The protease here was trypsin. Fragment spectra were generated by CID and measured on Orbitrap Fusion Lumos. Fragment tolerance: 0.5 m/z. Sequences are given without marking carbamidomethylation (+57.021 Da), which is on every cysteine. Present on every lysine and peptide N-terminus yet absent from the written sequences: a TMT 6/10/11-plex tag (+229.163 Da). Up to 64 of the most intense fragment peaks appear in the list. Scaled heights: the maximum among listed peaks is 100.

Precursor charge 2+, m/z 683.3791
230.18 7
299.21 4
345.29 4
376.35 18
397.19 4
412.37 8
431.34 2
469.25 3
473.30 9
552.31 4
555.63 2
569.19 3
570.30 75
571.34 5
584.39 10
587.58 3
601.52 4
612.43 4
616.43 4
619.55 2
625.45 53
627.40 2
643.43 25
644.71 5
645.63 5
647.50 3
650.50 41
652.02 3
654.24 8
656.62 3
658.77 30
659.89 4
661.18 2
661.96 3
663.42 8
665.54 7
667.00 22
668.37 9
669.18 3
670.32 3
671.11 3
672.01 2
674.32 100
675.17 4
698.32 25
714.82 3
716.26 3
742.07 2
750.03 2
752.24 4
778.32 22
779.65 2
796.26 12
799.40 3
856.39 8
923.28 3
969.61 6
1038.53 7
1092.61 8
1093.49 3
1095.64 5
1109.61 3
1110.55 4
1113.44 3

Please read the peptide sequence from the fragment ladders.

For the precursor at m/z 683.3791 in charge state 2+, the neutral mass is 1364.744 Da.

The y-ion series, read from the C-terminus, with a start of 19.018 (water plus a proton):
y1 376.35: +357.33 = K(+229.16)
y2 473.30: +96.95 = P
y3 570.30: +97.00 = P
y5 799.40: +229.10 = possibly D + N, or Q + T
y6 856.39: +56.99 = G
y7 969.61: +113.22 = L/I
Final y -> MH+: 396.14 = a gap, not read here

Reading the b ions from the N-terminus, with a proton (1.007) as the start:
b(n) 397.19: +396.18 = a gap, not read here
b(n) 668.37: +271.18 = possibly D + R
b(n) 796.26: +127.89 = Q
The gap from the last b ion to the whole peptide (MH+, less water) is 551.48, which corresponds to a gap, not read here

From b 668.37, y 799.40 and the neutral mass: 101.01 = T

From these steps alone: (396.18 Da)LGTQPPK. L stands for leucine or isoleucine, which have the same mass.

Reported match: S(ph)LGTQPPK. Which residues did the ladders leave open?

(tmt)-S(ph) weighs 396.161, for the gap of 396.18.
The peptide's calculated mass is 1364.747 Da.

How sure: confident
Fragment matches:
y1: 376.35
b1: 397.19
b2-H3PO4: 412.37
b3-H3PO4: 469.25
y2: 473.30
y3-H2O: 552.31
y3: 570.30
y3 iso1: 571.34
b4: 668.37
b4 iso1: 669.18
parent-H2O²⁺: 674.32
y4 or b5-H3PO4: 698.32
b5-H2O: 778.32
b5: 796.26
y5: 799.40
y6: 856.39
y7: 969.61